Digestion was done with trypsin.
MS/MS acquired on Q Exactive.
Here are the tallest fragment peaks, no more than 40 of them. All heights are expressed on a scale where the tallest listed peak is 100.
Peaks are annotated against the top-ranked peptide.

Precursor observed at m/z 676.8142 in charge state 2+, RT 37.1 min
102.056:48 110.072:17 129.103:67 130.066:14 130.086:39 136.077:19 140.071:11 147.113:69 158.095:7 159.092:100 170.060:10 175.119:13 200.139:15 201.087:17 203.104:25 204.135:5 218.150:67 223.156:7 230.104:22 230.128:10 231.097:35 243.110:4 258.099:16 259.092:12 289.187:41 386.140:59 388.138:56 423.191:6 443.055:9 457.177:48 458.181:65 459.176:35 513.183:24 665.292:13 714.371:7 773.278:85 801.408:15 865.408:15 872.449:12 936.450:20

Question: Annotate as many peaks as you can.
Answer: 147.113 -> y1; 423.191 -> y3; 665.292 -> y5; 865.408 -> y7; 936.450 -> y8; 231.097 -> b2; 129.103 -> y1-H2O; 130.086 -> y1-NH3; 801.408 -> y7-CH4SO; 872.449 -> y8-CH4SO; 203.104 -> a2; 102.056 -> E immonium; 159.092 -> W immonium

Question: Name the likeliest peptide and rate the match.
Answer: TEWASLNQM[+15.9949]EK (99%)

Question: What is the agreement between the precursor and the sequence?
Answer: theoretical_mz=676.8112; error=+4.5 ppm.

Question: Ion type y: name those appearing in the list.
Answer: y1, y3, y5, y7 and y8.